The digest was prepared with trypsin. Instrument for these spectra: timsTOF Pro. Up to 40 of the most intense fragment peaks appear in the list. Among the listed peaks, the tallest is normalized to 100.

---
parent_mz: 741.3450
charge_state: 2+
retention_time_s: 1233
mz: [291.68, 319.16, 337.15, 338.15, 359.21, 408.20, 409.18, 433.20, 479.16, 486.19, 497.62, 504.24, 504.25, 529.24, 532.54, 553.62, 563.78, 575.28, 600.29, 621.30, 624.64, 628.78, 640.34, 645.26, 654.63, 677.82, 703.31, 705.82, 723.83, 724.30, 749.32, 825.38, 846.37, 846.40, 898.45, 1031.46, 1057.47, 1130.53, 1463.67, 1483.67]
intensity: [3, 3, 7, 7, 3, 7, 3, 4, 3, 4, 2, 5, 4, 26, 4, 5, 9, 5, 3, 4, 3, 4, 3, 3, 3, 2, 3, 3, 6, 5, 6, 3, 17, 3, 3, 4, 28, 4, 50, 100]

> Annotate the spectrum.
{"y3": 319.16, "b3-NH3": 337.15, "y4": 433.20, "y5": 504.24, "b5-H2O": 504.25, "y10++": 529.24, "y6": 575.28, "y12++": 628.78, "y7": 749.32, "y8": 846.37, "b10-H2O": 1031.46, "y10": 1057.47}

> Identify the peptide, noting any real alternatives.
QPQAPNPC[Propionamide]AANDGK, almost certain